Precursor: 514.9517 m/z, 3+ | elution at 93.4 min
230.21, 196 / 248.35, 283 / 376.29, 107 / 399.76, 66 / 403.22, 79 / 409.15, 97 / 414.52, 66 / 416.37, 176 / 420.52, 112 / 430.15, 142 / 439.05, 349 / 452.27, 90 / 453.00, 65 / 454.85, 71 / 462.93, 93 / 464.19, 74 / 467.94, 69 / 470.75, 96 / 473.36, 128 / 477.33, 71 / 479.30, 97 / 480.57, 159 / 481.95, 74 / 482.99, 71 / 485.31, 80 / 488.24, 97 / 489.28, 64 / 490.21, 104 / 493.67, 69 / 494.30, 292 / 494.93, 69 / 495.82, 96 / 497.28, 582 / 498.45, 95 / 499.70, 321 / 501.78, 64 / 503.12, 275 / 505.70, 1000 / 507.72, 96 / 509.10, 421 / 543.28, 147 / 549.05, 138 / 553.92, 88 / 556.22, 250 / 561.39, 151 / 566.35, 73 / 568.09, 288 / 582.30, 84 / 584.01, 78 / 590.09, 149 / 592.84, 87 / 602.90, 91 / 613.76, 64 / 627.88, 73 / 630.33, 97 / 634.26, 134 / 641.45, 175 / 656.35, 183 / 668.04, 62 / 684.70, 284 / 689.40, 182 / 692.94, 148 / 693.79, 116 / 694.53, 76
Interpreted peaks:
y3+	409.15
y4+	556.22
b2+	473.36
b6++	494.30
b7++	568.09
b8++	641.45
precursor-H2O+++	509.10
Proposed sequence: (+229.16)-RSSIWQFFSR
Estimated confidence: 0.90
Not ruled out: none found
Molecular formula: C69[13C]4H108N19[15N]O17
Matched intensity: 17%
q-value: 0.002
Protein: C-Jun-amino-terminal kinase-interacting protein 4 (SPAG9, O60271)
Order not fixed by the main ion series: R1-S2, S3-Q6, S9-R10

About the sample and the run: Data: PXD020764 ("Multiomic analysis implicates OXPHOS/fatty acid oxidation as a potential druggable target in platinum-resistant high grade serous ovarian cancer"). The sample analysed here came from Homo sapiens. Paired high grade serous ovarian cancer cell lines taken from three patients before and after acquiring platinum resistance were treated with carboplatin (8 and 24 hours) or vehicle, in biological triplicate, and profiled by multiomics to find pathways linked to resistance. These runs are the acetylome of the cell lines, multiplexed as six TMT-10plex groups, each with a pooled bridge channel. Sample conditions: material: cells; health: high grade serous ovarian cancer; extract: acetyl-lysine peptide enrichment (acetylome); multiplexed conditions: cell line pairs (platinum-sensitive and resistant), carboplatin 8 h, 24 h or vehicle, plus bridge channel. Proteins were proteolysed with trypsin. Instrument: Orbitrap Fusion (fragmentation by CID). Fragment m/z values are accurate only to about 0.5.